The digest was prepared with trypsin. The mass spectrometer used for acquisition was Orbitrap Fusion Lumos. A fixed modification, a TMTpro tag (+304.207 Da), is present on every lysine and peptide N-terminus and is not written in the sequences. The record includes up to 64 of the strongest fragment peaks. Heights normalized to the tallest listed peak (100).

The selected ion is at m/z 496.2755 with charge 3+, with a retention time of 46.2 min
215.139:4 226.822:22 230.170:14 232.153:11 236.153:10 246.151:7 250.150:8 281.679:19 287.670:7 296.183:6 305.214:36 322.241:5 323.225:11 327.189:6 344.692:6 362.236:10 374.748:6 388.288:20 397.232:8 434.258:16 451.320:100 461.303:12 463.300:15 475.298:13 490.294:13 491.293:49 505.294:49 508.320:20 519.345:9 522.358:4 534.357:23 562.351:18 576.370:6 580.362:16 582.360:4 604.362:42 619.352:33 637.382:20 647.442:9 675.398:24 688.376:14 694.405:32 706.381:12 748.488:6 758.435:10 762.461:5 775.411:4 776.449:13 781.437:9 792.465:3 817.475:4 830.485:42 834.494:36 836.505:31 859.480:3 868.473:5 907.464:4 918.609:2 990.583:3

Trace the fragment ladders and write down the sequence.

The precursor sits at m/z 496.2755 with charge 3+, so the neutral mass is 1485.805 Da.

y-ion ladder, read starting at the C-terminus, from H2O plus a proton (19.018):
y1 451.320: +432.302 = K(+304.21)
y2 580.362: +129.042 = E
y3 637.382: +57.020 = G
y4 694.405: +57.023 = G
y5 781.437: +87.032 = S
y6 868.473: +87.036 = S
Last y -> MH+ (whole peptide): 618.34 = perhaps Q + W, after taking off the terminal +304.21 (order unknown)

b-ion series, N-terminus onward, starting at 1.007 (a proton):
b1 491.293: +490.286 = W with the terminal +304.21
b2 619.352: +128.059 = Q
b3 706.381: +87.029 = S
b 907.464: +201.083 = perhaps N + S (order unknown)
Last b ion to whole peptide (MH+, less water): 561.34 = perhaps E + K(+304.21) (order unknown)

Match: WQSSGGEK, calculated mass 1485.807 Da.

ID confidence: 99%
Peaks accounted for: 451.320 = y1; 491.293 = b1; 305.214 = cleaved tag; 619.352 = b2; 694.405 = y4; 637.382 = y3; 281.679 = y2-18^2; 562.351 = y2-18; 580.362 = y2; 463.300 = a1; 688.376 = b3-18; 706.381 = b3; 781.437 = y5; 868.473 = y6; 775.411 = b4-18; 907.464 = b6